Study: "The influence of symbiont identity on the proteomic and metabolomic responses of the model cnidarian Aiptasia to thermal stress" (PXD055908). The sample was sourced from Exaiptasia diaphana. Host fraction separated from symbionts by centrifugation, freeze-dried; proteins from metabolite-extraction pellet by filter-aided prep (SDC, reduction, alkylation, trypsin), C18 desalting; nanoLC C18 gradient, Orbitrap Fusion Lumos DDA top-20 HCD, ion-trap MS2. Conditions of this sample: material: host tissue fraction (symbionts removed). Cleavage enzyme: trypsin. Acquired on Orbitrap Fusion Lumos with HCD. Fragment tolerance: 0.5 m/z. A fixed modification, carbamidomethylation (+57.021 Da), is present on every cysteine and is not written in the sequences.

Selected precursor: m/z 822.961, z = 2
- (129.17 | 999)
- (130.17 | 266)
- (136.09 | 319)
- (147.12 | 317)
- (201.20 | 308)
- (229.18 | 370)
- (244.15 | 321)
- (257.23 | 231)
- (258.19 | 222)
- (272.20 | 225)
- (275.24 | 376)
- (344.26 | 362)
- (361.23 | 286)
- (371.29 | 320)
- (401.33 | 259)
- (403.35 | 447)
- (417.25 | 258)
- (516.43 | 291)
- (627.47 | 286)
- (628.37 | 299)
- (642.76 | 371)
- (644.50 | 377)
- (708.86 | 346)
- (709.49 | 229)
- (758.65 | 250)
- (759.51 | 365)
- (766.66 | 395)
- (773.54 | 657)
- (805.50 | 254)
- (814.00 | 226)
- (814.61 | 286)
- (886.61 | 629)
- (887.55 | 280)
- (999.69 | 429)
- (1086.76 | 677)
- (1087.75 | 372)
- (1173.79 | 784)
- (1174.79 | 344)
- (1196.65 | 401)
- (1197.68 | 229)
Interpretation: IDDQSSLIEQLKKK (99%)
Modifications: none | Monoisotopic mass: 1643.9094 Da | Matched intensity: 69% | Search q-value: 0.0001 | Neutral mass: 1643.907 Da | Residues the ladder does not order: none
Ion assignments: y1-H2O at 129.17, y1 at 147.12, a2 at 201.20, b2 at 229.18, y2-H2O at 257.23, y2 at 275.24, b3 at 344.26, y3 at 403.35, y4 at 516.43, y5-NH3 at 627.47, b6-H2O at 628.37, y5 at 644.50, y12^2 at 708.86, b7 at 759.51, y13^2 at 766.66, y6 at 773.54, prec-H2O^2 at 814.00, y7 at 886.61, y7+i at 887.55, y8 at 999.69, y9 at 1086.76, y9+i at 1087.75, y10 at 1173.79, y10+i at 1174.79